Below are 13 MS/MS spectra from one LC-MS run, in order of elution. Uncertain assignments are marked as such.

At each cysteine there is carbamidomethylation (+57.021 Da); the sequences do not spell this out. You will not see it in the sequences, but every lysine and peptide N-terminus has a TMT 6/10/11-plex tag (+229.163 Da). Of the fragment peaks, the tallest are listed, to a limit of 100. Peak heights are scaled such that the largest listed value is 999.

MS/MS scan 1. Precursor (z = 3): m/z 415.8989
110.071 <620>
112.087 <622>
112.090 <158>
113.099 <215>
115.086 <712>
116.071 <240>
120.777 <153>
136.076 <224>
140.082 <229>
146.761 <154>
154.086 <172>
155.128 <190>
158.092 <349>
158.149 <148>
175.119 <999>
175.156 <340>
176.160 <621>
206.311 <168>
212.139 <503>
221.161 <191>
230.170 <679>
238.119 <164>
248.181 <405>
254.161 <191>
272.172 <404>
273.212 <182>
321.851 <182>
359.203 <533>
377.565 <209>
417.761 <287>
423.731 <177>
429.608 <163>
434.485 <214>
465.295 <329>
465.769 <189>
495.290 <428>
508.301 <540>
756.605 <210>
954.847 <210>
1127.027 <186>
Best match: unknown
Observed mass: 1244.675 Da

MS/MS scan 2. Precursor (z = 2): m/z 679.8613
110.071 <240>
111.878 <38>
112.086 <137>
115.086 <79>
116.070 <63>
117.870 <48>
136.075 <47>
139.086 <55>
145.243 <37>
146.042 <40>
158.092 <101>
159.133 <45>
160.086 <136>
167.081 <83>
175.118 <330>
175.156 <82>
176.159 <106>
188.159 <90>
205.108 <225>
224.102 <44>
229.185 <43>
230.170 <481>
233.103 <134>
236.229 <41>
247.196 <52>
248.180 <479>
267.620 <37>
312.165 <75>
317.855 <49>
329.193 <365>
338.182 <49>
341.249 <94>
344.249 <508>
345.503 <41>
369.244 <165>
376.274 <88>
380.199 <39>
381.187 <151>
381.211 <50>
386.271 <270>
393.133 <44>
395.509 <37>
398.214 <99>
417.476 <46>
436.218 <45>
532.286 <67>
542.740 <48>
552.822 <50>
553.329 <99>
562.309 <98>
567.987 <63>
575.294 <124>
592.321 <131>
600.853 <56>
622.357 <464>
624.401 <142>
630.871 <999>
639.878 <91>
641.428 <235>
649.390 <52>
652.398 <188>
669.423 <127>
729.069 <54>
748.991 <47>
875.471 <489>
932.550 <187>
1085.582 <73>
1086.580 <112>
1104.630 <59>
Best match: RPSVPPS(ph)PGR
ID confidence: 0.99
Modifications: phosphorylation on S7
Explained intensity: 46%
Observed mass: 1357.708 Da
Residues the ladder does not order: P2-V4, P5-S7, P8-G9
Ion assignments: 630.871 = prec-H3PO4²⁺ | 875.471 = y9-H3PO4 | 230.170 = cleaved tag | 329.193 = y3 | 175.118 = y1 | 386.271 = b1 | 641.428 = a4 | 652.398 = b4-NH3 | 932.550 = b7-H3PO4 | 112.086 = immonium R-NH3 | 592.321 = y6-H3PO4 | 669.423 = b4 | 158.092 = y1-NH3 | 398.214 = y4-H3PO4 | 553.329 = b3-NH3 | 312.165 = y3-NH3 | 381.211 = PSVP internal

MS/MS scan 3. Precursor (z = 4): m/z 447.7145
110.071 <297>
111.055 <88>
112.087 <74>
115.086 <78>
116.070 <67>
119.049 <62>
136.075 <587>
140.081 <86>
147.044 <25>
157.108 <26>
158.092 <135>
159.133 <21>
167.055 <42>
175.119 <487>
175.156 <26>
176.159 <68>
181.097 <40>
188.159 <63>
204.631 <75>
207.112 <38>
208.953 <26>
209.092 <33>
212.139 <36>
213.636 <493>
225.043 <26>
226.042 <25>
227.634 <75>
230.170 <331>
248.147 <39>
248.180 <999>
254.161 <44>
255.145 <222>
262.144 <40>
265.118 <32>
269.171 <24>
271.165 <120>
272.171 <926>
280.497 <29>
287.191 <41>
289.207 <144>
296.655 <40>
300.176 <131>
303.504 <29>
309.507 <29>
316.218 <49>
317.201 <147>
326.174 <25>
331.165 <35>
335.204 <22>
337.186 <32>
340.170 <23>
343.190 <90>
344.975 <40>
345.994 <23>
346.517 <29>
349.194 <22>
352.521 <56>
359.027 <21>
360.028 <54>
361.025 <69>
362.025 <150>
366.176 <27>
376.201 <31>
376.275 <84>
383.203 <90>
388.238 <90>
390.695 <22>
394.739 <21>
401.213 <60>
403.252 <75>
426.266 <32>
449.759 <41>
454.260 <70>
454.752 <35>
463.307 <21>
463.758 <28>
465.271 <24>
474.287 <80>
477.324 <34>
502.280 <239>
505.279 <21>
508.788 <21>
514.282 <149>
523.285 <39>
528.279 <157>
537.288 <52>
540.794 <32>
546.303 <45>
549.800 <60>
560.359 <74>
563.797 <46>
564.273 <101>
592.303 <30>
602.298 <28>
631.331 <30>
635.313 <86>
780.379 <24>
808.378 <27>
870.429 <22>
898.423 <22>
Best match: unassigned
Observed mass: 1786.829 Da

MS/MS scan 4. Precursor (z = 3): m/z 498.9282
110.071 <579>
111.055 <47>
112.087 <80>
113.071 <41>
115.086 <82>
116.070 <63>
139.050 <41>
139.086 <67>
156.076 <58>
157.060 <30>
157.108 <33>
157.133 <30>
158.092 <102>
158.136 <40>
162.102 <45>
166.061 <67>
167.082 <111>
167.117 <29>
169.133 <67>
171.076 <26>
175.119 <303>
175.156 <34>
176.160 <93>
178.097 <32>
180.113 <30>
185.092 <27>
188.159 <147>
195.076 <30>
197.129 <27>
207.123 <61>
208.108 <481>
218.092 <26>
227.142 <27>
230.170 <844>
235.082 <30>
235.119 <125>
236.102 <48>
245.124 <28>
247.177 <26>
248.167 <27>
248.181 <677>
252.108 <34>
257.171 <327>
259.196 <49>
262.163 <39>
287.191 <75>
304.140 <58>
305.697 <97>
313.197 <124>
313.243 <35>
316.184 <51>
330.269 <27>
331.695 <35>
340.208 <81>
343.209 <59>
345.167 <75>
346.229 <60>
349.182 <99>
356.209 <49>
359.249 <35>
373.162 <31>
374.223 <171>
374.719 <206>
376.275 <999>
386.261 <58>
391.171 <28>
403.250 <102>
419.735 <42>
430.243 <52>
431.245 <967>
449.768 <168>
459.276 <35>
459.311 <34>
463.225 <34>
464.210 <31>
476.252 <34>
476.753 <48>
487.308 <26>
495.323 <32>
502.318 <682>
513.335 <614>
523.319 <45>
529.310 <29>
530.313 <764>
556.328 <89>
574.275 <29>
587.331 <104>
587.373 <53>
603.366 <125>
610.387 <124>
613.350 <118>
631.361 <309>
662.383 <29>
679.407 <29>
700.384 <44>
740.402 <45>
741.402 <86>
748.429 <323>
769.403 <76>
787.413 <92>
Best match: GSGVTSS(ph)PHK
ID confidence: 0.95
Modifications: phosphorylation on S7
Explained intensity: 58%
Observed mass: 1493.763 Da
Residues the ladder does not order: S6-S7
Ion assignments: 376.275 = y1 | 431.245 = b3 | 230.170 = cleaved tag | 530.313 = b4 | 502.318 = a4 | 513.335 = y2 | 110.071 = immonium H | 257.171 = y2²⁺ | 631.361 = b5 | 374.223 = b2 | 603.366 = a5 | 235.119 = PH internal | 610.387 = y3 | 613.350 = b5-H2O | 403.250 = a3 | 305.697 = y3²⁺ | 787.413 = b7-H3PO4 | 340.208 = y4-H3PO4²⁺ | 287.191 = b1 | 207.123 = PH-CO internal | 346.229 = a2 | 356.209 = b2-H2O | 259.196 = a1 | 700.384 = b6-H2O | 359.249 = y1-NH3 | 495.323 = y2-H2O | 679.407 = y4-H3PO4

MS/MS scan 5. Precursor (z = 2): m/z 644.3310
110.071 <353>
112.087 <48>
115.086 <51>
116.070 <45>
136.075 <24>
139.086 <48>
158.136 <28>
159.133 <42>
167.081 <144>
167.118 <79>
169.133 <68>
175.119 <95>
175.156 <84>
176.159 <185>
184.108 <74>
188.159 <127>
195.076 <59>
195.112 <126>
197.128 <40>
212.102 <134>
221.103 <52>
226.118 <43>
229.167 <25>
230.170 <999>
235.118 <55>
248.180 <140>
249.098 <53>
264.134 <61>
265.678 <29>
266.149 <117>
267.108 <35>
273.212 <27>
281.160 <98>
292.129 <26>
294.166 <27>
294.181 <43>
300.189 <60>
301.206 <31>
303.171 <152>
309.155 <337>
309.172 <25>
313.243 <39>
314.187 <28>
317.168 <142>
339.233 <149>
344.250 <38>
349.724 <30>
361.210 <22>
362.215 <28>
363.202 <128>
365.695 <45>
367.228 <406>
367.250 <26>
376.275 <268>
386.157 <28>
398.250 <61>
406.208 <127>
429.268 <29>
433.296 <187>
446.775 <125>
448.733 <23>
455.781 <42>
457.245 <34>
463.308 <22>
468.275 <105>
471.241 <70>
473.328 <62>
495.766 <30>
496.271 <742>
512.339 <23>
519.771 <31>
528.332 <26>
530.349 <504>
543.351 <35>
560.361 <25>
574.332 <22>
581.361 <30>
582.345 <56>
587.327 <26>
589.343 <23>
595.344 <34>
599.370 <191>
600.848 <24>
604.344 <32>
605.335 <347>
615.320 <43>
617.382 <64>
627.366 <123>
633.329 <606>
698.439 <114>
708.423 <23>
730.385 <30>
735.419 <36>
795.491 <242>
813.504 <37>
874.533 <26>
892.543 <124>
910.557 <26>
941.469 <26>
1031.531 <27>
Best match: not identified
Observed mass: 1286.647 Da

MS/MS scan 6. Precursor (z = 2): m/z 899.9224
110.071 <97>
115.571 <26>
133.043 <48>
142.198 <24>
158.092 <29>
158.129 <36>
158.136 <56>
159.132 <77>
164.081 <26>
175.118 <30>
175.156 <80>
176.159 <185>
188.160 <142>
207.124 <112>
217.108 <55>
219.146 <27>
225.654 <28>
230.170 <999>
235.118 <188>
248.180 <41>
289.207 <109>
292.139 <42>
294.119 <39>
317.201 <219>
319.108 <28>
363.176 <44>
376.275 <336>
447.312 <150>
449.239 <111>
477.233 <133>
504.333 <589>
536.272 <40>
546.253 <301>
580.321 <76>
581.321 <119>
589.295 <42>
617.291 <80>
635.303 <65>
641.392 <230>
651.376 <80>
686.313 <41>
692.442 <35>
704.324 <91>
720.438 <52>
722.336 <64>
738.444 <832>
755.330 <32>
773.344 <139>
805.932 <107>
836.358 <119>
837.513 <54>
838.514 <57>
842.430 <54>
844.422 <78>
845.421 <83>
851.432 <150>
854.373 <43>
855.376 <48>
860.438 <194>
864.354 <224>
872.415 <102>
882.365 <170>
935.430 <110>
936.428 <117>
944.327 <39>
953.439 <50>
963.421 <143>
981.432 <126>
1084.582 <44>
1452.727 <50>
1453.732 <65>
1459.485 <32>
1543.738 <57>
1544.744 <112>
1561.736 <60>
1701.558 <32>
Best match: SCS(ph)ASCVPHGAK
ID confidence: 0.75
Lower-ranked matches: SCSAS(ph)CVPHGAK 0.20
The site of the modification is ambiguous.
Observed mass: 1797.830 Da
Ion assignments for the first candidate: 230.170 = cleaved tag | 738.444 = y5 | 504.333 = y3 | 376.275 = y1 | 546.253 = b3-H3PO4 | 641.392 = y4 | 864.354 = b6-H3PO4 | 317.201 = b1 | 235.118 = PH internal | 447.312 = y2 | 963.421 = b7-H3PO4 | 477.233 = b2 | 207.124 = PH-CO internal | 449.239 = a2 | 289.207 = a1 | 110.071 = immonium H | 704.324 = b5-H3PO4 | 617.291 = b4-H3PO4 | 838.514 = y6 M+1 | 837.513 = y6 | 133.043 = immonium C(cam) | 363.176 = PHGA internal | 1084.582 = y8 | 292.139 = PHG internal | 944.327 = b6-H2O | 319.108 = ASC internal

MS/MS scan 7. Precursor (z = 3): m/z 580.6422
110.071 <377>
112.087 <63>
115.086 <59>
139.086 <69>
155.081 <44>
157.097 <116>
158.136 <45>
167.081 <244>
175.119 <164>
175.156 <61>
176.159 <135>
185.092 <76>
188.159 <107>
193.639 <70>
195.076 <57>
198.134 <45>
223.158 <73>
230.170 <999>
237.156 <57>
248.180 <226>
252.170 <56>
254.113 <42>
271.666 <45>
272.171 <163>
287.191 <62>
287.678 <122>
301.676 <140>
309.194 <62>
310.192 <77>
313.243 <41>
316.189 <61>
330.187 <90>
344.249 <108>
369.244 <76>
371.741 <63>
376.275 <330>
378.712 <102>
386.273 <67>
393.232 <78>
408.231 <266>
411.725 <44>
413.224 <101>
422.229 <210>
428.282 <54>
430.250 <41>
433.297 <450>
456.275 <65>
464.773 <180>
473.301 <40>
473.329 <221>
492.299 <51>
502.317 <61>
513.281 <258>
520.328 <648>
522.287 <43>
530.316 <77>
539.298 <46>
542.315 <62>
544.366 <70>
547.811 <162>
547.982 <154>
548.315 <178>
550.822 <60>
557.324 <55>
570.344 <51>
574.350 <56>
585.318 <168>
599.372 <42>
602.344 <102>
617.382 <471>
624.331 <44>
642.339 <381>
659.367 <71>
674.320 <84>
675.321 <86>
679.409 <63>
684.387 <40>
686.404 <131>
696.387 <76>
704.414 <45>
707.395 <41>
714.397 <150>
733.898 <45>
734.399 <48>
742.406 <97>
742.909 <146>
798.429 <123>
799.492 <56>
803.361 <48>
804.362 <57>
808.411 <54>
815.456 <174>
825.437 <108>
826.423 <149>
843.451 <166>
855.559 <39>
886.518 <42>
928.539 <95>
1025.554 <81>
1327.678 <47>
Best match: RSEGPSLS(ph)PSGK
ID confidence: 0.99
Modifications: phosphorylation on S8
Explained intensity: 56%
Observed mass: 1738.905 Da
Residues the ladder does not order: L7-S8
Ion assignments: 230.170 = cleaved tag | 520.328 = y3 | 617.382 = y4 | 433.297 = y2 | 642.339 = b4-NH3 | 376.275 = y1 | 513.281 = b8-H3PO4²⁺ | 167.081 = PS-H2O internal | 422.229 = b6²⁺ | 548.315 = prec-H3PO4³⁺ M+1 | 815.456 = a6 | 585.318 = b3-NH3 | 843.451 = b6 | 547.982 = prec-H3PO4³⁺ | 826.423 = b6-NH3 | 301.676 = b3²⁺ | 686.404 = y5-H3PO4 | 157.097 = PS-CO internal | 825.437 = b6-H2O | 378.712 = b5²⁺ | 602.344 = b3 | 413.224 = b6-H2O²⁺ | 330.187 = b4²⁺ | 1025.554 = b8-H3PO4 | 185.092 = PS internal | 659.367 = b4 | 193.639 = b1²⁺ | 386.273 = b1 | 456.275 = b2-NH3 | 112.087 = immonium R-NH3 | 309.194 = y4²⁺ | 502.317 = y3-H2O | 237.156 = b2²⁺ | 574.350 = a3 | 799.492 = y6-H3PO4 | 155.081 = GP internal | 599.372 = y4-H2O | 886.518 = y7-H3PO4 | 473.301 = b2

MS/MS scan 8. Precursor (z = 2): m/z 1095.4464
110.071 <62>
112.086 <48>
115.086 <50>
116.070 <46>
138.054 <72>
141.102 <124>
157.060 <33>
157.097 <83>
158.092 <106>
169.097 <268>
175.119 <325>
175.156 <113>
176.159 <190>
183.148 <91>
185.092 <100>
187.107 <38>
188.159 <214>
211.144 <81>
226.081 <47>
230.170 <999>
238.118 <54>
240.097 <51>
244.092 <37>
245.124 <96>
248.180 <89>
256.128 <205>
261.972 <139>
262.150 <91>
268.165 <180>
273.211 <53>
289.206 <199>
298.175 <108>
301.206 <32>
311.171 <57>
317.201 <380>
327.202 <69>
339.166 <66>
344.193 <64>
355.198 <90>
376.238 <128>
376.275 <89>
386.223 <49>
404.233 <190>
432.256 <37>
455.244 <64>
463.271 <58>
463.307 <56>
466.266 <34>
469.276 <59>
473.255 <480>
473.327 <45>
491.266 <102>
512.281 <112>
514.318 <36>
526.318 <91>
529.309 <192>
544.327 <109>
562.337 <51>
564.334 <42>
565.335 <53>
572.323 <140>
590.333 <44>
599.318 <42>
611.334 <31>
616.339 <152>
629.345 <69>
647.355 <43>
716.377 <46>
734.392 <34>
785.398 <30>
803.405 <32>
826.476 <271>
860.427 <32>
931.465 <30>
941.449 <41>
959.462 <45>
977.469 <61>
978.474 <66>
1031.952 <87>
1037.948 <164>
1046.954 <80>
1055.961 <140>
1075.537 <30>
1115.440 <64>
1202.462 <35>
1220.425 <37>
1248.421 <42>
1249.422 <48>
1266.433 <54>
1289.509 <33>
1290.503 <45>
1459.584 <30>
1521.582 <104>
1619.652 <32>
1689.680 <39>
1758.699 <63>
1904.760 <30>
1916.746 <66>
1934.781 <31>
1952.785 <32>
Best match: no confident match
Observed mass: 2188.878 Da

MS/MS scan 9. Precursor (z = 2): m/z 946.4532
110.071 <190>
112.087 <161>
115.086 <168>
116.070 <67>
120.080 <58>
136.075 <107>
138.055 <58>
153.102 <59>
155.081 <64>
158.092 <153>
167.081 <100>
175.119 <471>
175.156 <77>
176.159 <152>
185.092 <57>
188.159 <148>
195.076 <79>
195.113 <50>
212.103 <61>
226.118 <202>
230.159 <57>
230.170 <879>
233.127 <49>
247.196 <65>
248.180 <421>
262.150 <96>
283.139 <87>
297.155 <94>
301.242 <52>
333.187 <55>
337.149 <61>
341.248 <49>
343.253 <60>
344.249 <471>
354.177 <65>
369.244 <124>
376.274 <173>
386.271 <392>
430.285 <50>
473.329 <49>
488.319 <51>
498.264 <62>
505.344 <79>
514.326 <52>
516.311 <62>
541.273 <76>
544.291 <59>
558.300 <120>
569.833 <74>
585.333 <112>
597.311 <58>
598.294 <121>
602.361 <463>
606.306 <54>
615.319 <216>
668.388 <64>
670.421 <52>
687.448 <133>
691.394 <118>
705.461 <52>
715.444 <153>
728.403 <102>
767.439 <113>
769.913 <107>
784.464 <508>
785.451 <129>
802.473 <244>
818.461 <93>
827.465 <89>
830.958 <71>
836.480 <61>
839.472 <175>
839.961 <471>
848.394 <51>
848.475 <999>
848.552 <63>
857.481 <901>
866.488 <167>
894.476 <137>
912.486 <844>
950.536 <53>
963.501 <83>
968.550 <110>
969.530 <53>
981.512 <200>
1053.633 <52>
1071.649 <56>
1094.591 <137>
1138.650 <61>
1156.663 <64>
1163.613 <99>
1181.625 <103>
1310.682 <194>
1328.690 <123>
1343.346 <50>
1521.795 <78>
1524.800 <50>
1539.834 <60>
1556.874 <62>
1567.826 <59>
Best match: RFS(ph)LS(ph)PSLGPQASR
ID confidence: 0.60
Lower-ranked matches: RFS(ph)LSPS(ph)LGPQASR 0.35
The site of the modification is ambiguous.
Observed mass: 1890.892 Da
Ion assignments for the first candidate: 230.170 = cleaved tag | 912.486 = y9 | 175.119 = y1 | 602.361 = b3-H3PO4 | 386.271 = b1 | 615.319 = y6 | 981.512 = y10-H3PO4 | 112.087 = immonium R-NH3 | 715.444 = b4-H3PO4 | 158.092 = y1-NH3 | 894.476 = y9-H2O | 1094.591 = y11-H3PO4 | 598.294 = y6-NH3 | 558.300 = y5 | 728.403 = y7 | 262.150 = y2 | 297.155 = PQA internal | 283.139 = GPQ internal | 505.344 = a2 | 541.273 = y5-NH3 | 354.177 = GPQA internal | 516.311 = b2-NH3 | 120.080 = immonium F | 597.311 = y6-H2O | 333.187 = y3

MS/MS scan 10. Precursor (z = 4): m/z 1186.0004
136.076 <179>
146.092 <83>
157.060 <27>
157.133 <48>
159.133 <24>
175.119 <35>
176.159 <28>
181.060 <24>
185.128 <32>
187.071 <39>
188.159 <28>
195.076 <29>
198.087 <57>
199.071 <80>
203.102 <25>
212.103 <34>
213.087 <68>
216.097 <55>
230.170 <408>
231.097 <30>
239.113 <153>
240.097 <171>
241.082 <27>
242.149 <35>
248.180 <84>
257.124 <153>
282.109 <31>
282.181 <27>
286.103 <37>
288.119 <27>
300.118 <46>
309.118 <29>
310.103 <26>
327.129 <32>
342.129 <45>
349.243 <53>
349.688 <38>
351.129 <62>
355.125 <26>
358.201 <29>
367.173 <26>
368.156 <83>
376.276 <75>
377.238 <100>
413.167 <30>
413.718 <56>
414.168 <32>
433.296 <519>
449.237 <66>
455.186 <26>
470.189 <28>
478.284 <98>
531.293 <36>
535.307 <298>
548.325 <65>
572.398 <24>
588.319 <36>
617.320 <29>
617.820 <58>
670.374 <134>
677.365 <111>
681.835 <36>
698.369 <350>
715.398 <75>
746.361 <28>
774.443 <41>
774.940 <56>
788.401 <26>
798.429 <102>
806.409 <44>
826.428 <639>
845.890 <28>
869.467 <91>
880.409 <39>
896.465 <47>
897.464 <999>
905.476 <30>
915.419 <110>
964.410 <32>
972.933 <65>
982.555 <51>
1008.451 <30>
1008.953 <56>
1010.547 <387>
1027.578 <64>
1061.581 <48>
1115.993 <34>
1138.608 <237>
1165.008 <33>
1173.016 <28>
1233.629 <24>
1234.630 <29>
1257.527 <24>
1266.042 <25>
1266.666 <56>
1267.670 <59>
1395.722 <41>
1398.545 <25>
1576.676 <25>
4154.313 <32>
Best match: FTGYQAIQQQSSSETEGEGGNTADAS(ph)S(ph)EEEGDRVEEDGK
ID confidence: 0.30
Observed mass: 4739.972 Da
Ion assignments: 897.464 = b6 | 826.428 = b5 | 433.296 = y2 | 230.170 = cleaved tag | 1010.547 = b7 | 698.369 = b4 | 535.307 = b3 | 1138.608 = b8 | 136.076 = immonium Y | 257.124 = QQ internal | 670.374 = a4 | 677.365 = y4 | 798.429 = a5 | 377.238 = b1 | 478.284 = b2 | 869.467 = a6 | 376.276 = y1 | 213.087 = ET-H2O internal | 548.325 = y3 | 1267.670 = b9 M+1 | 198.087 = QS-H2O internal | 1266.666 = b9 | 216.097 = QS internal | 349.243 = a1 | 982.555 = a7 | 1061.581 = y7 | 157.133 = AI-CO internal | 806.409 = y5 | 187.071 = EG internal | 681.835 = y10²⁺ | 531.293 = y7²⁺ | 242.149 = IQ internal | 185.128 = AI internal | 964.410 = y15-H3PO4²⁺ | 231.097 = ET internal | 905.476 = y6 | 617.320 = y9²⁺ | 1234.630 = y9 M+1 | 746.361 = y11²⁺ | 288.119 = TEG internal | 788.401 = y5-H2O | 203.102 = ET-CO internal | 1233.629 = y9

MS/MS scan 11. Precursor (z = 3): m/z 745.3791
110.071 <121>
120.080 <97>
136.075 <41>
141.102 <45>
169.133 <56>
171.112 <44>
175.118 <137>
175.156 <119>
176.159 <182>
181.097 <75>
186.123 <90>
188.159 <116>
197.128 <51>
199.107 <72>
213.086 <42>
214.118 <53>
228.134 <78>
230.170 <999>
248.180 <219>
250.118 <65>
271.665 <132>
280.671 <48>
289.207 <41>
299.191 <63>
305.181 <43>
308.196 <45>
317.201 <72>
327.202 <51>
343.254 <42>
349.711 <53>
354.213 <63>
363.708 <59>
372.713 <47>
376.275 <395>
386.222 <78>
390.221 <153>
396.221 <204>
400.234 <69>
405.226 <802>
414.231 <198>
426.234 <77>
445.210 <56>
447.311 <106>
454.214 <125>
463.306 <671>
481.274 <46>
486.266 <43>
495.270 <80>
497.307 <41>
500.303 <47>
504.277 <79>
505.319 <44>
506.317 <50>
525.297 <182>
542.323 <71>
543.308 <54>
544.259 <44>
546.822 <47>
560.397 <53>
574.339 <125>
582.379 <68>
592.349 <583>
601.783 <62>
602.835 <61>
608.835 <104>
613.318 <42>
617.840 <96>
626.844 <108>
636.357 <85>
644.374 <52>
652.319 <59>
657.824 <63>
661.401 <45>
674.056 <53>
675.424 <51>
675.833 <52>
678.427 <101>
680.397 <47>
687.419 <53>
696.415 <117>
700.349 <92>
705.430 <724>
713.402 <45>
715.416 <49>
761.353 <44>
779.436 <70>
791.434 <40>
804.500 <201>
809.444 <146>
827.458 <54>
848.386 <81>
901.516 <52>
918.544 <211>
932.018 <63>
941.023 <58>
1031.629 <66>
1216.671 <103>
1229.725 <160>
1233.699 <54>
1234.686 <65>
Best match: no peptide assigned
Observed mass: 2233.115 Da

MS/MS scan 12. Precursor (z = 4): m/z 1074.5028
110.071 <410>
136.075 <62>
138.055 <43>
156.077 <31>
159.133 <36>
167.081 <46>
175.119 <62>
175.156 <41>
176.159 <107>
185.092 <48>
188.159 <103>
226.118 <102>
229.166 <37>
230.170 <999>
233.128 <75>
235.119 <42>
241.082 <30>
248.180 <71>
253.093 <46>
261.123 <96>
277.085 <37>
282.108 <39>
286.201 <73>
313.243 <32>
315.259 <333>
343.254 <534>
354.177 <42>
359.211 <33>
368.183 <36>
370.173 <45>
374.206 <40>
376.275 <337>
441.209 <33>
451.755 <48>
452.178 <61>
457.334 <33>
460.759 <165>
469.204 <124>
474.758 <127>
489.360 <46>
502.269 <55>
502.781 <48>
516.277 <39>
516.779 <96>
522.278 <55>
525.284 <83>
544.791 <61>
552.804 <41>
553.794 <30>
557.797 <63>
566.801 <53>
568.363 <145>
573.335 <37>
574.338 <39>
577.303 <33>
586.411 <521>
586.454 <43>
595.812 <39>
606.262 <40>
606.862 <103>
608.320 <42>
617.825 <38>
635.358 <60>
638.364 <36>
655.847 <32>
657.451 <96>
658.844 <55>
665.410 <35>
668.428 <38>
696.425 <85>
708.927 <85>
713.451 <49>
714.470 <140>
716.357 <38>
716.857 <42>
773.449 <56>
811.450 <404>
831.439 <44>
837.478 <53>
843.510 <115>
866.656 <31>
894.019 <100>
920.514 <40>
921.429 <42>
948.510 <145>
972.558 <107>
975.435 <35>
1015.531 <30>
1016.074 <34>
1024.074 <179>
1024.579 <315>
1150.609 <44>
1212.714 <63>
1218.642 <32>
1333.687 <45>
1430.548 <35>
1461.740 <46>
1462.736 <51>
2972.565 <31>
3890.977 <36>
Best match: LPQQDHTT(ph)TTDS(ph)EM(ox)EEPYLQESKEEGAPLK
ID confidence: 0.20
Lower-ranked matches: LPQQDHTTTT(ph)DS(ph)EM(ox)EEPYLQESKEEGAPLK 0.15; LPQQDHTTT(ph)TDS(ph)EM(ox)EEPYLQESKEEGAPLK 0.15; LPQQDHT(ph)TTTDS(ph)EM(ox)EEPYLQESKEEGAPLK 0.10
The site of the modification is ambiguous.
Observed mass: 4293.982 Da
Ion assignments for the first candidate: 230.170 = cleaved tag | 343.254 = b1 | 586.411 = y3 | 110.071 = immonium H | 811.450 = b5 | 376.275 = y1 | 315.259 = a1 | 1024.579 = y14²⁺ M+1 | 1024.074 = y14²⁺ | 948.510 = b6 | 568.363 = b3 | 714.470 = y5 | 474.758 = b6²⁺ | 469.204 = PQQD internal | 843.510 = y6 | 972.558 = y7 | 226.118 = PQ internal | 894.019 = y12²⁺ | 261.123 = PY internal | 657.451 = y4 | 708.927 = y9²⁺ | 696.425 = b4 | 525.284 = b7²⁺ | 233.128 = PY-CO internal | 136.075 = immonium Y | 773.449 = y10²⁺ | 502.269 = PYLQ internal | 566.801 = b8-H3PO4²⁺ | 837.478 = y11²⁺ | 253.093 = DH internal | 489.360 = y2 | 354.177 = PQQ internal | 606.262 = PQQDH internal | 374.206 = PYL internal | 920.514 = a6 | 574.338 = ESK internal | 516.277 = b7-H2O²⁺ | 668.428 = a4 | 277.085 = EM(ox) internal | 665.410 = y8²⁺

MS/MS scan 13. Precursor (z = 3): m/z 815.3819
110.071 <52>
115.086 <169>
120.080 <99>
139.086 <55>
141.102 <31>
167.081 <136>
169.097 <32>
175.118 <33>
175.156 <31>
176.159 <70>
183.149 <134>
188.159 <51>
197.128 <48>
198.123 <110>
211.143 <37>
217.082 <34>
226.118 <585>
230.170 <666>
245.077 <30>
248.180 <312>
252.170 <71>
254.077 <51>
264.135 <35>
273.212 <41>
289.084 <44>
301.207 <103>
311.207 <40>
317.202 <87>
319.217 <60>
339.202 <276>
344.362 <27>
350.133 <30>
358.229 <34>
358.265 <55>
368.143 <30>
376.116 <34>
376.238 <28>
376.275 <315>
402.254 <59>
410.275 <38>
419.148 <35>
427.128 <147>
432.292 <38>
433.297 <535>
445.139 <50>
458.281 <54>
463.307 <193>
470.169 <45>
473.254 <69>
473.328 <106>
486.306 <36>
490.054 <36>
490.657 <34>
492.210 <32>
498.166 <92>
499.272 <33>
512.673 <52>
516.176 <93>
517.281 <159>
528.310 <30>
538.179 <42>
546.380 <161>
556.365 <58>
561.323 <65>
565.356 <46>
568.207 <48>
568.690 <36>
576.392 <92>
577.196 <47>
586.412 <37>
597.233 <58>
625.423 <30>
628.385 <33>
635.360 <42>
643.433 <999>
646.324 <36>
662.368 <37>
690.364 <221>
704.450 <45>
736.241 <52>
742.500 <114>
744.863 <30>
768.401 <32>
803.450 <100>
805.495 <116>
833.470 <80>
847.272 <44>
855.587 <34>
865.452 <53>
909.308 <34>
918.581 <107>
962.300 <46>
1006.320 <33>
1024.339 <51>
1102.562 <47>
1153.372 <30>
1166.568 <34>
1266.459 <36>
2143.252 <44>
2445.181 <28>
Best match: no reliable match
Observed mass: 2443.124 Da

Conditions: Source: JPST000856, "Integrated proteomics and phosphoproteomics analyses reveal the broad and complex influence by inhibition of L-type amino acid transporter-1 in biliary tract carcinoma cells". Species: Homo sapiens. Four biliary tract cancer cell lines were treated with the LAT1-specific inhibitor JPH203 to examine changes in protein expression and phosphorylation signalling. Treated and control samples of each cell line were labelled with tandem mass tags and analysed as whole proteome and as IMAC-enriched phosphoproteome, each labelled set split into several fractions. The sample: strain: KKU-100; material: biliary tract cancer cells; extract: IMAC phosphopeptide enrichment. The proteins underwent trypsin digestion. The measurements were made on Q Exactive.